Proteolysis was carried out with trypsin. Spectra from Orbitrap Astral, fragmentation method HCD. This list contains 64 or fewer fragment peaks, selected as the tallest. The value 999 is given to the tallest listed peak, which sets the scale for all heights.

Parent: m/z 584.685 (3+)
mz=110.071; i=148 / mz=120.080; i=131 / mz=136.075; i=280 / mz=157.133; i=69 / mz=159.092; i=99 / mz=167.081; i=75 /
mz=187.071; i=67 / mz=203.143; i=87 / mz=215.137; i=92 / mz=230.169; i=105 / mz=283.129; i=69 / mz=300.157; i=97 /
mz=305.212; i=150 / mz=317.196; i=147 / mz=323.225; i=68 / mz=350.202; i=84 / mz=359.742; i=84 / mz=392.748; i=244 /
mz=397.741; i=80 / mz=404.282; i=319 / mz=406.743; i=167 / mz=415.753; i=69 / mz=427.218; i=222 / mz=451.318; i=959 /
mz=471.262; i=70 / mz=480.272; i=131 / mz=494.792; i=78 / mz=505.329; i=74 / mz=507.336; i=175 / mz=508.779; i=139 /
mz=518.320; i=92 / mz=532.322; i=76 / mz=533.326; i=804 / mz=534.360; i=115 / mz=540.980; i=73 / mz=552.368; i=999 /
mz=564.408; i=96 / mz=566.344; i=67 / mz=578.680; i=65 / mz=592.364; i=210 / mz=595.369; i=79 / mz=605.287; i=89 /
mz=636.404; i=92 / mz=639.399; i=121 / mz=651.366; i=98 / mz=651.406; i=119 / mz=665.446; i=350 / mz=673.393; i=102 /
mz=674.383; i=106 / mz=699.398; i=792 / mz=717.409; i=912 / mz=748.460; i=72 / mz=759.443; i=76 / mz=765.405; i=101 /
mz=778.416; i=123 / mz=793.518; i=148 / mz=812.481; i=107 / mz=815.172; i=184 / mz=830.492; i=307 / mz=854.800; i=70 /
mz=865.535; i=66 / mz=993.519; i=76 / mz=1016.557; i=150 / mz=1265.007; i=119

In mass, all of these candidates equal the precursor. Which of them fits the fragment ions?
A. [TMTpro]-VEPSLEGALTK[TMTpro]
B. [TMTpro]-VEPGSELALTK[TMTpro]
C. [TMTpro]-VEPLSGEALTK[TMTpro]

A, i.e. [TMTpro]-VEPSLEGALTK[TMTpro].

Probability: 99%
Fragment assignments:
| m/z | ion |
|---|---|
| 451.318 | y1 +K[TMTpro] |
| 552.368 | y2 +T |
| 665.446 | y3 +L |
| 793.518 | y5 +GA |
| 518.320 | y7++ +LE |
| 404.282 | b1 +[TMTpro]-V |
| 533.326 | b2 +E |
| 717.409 | b4 +PS |
| 830.492 | b5 +L |
| 1016.557 | b7 +EG |
| 534.360 | y2-H2O |
| 359.742 | y4-H2O++ |
| 699.398 | b4-H2O |
| 812.481 | b5-H2O |
| 505.329 | a2 |
| 578.680 | precursor-H2O+++ |
| 187.071 | int. EG |
| 215.137 | int. LT |
| 300.157 | int. LEG |
| 427.218 | int. EPSL |
| 305.212 | tag ion |